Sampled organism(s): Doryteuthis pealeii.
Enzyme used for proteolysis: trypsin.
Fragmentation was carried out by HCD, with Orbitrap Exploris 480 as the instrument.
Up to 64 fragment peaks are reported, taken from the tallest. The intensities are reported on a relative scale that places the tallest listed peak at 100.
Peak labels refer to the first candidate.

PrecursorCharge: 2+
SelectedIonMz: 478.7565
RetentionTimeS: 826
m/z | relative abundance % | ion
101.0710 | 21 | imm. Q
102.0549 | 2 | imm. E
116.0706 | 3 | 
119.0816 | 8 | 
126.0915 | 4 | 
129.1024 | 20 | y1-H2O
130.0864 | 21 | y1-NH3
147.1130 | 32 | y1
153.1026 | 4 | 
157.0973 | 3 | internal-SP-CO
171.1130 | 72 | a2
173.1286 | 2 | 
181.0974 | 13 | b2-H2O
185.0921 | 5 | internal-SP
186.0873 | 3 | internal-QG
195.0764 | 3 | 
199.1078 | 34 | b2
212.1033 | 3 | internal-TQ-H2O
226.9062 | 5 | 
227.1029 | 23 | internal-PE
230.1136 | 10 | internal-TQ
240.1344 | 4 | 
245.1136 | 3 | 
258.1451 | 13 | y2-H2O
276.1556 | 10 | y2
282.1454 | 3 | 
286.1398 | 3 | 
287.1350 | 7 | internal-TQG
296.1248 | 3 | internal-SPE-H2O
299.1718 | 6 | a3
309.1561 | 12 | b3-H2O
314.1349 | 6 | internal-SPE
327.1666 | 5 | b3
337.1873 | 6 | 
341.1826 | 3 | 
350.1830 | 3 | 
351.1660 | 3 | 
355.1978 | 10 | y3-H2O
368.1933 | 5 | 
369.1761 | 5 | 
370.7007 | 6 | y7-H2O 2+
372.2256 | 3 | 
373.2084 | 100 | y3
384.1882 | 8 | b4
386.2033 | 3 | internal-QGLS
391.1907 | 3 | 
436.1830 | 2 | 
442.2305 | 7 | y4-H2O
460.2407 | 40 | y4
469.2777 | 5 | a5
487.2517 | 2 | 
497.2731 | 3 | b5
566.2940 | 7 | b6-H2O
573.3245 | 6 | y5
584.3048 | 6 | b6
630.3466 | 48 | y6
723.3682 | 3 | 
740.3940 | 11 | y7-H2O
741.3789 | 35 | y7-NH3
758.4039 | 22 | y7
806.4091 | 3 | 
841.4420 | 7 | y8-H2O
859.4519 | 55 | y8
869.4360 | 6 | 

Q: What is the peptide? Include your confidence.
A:
- PTQGLSPEK	very strong, 99%

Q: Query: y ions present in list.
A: y1, y2, y3, y4, y5, y6, y7 and y8.